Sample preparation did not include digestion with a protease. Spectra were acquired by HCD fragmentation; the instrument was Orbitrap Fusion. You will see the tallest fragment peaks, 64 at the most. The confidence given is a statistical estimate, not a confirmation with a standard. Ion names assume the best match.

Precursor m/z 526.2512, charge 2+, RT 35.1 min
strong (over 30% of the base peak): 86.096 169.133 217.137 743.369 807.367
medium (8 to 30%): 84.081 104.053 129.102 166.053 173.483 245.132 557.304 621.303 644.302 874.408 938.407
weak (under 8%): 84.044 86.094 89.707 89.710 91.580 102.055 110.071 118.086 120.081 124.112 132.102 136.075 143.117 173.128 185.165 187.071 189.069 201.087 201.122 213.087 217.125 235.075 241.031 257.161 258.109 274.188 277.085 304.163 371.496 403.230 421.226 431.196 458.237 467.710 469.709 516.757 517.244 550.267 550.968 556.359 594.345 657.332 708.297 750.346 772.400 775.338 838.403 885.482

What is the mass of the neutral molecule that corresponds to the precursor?
1050.488 Da, the result of (m/z minus 1.00728) times 2.

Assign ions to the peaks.
y1 118.086
y2 274.188
y3 403.230
y4 550.267
y5 621.303
y6 750.346
y7 807.367
y8 938.407
y8 2+ 469.709
b2 245.132
b4 431.196
b8 2+ 467.710
y2-NH3 257.161
y5-CH4SO 557.304
y7-CH4SO 743.369
y8-CH4SO 874.408
a2 217.137
p-H2O 2+ 517.244
int. GE 187.071
int. MG 189.069
int. EA 201.087
int. GEA 258.109
int. M(ox)E 277.085
immonium E-H2O 84.044
immonium L/I 86.096
immonium E 102.055
immonium M 104.053

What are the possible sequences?
IMGEAM(ox)ERV (99%)